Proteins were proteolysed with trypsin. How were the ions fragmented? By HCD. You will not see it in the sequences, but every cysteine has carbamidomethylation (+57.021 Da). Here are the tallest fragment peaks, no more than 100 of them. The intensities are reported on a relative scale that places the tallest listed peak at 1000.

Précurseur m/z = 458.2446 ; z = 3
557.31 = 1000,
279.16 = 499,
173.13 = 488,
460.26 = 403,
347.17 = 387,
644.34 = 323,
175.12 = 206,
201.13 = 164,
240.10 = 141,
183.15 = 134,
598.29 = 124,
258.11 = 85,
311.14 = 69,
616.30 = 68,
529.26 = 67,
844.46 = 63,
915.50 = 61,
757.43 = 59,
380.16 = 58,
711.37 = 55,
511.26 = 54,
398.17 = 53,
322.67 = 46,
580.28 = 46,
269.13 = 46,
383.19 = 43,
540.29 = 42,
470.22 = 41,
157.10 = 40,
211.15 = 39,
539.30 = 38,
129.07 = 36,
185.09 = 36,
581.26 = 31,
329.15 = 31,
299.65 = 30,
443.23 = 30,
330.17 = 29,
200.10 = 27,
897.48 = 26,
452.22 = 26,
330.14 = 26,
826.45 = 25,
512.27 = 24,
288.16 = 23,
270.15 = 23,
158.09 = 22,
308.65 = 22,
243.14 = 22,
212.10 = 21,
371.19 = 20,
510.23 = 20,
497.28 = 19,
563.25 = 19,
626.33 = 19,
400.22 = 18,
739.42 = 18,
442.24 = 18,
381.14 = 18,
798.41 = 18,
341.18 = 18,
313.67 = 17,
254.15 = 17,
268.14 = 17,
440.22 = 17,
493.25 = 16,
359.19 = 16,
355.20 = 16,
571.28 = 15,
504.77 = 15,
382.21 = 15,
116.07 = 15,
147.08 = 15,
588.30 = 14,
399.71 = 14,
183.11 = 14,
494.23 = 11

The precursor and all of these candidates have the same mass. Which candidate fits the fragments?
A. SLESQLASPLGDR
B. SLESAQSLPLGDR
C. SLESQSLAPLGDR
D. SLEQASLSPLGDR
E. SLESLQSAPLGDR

Choose D, SLEQASLSPLGDR. b and y ion matches: 9 for A, 9 for B, 7 for C, 14 for D and 7 for E.

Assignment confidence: 0.99
Fragment assignments:
  157.10 SP-CO internal
  158.09 y1-NH3
  173.13 a2
  175.12 y1
  183.11 b2-H2O
  183.15 PL-CO internal
  185.09 SP internal
  200.10 QA internal
  201.13 b2
  211.15 PL internal
  240.10 EQ-H2O internal
  243.14 LE internal
  258.11 EQ internal
  270.15 SLS-H2O internal
  279.16 y5++
  288.16 SLS internal
  311.14 EQA-H2O internal
  313.67 y6-H2O++
  322.67 y6++
  329.15 EQA internal
  330.14 y3-NH3
  330.17 b3
  347.17 y3
  355.20 SPLG internal
  359.19 ASLS internal
  371.19 LEQ internal
  383.19 PLGD internal
  400.22 QASL internal
  440.22 b4-H2O
  442.24 LEQA internal
  443.23 y4-NH3
  460.26 y4
  511.26 b5-H2O
  529.26 b5
  539.30 y5-H2O
  540.29 y5-NH3
  557.31 y5
  588.30 a6
  598.29 b6-H2O
  616.30 b6
  626.33 y6-H2O
  644.34 y6
  711.37 b7-H2O
  739.42 y7-H2O
  757.43 y7
  798.41 b8-H2O
  826.45 y8-H2O
  844.46 y8
  897.48 y9-H2O
  915.50 y9